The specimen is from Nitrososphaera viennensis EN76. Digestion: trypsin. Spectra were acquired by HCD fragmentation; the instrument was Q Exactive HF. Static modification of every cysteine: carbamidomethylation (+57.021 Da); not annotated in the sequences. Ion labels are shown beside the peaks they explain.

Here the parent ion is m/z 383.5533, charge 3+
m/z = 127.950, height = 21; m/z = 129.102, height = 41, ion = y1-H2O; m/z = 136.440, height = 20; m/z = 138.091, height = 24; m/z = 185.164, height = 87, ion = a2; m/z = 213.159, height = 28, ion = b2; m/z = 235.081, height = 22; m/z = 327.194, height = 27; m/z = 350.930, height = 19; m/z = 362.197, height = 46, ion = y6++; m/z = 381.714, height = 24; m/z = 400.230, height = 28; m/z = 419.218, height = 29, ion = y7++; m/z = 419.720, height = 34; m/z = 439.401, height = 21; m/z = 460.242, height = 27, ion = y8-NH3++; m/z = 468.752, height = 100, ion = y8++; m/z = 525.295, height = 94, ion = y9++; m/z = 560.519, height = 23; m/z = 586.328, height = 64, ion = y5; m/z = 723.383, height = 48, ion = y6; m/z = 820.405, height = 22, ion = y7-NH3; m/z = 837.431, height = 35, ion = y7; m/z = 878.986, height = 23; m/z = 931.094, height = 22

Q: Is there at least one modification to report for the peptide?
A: No modifications to list.

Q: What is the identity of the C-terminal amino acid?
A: The residue is lysine (K).

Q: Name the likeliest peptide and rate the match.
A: VLVNHGERPK (confidence 99%)

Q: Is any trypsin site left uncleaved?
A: None were missed.

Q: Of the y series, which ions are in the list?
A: y5, y6, y7, y8 and y9.

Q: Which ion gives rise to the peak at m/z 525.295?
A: m/z 525.295 corresponds to y9++, i.e. the last 9 residues (LVNHGERPK), charge 2+.

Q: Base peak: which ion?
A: Identity of m/z 468.752: y8++ - the last 8 residues (VNHGERPK), charge 2+.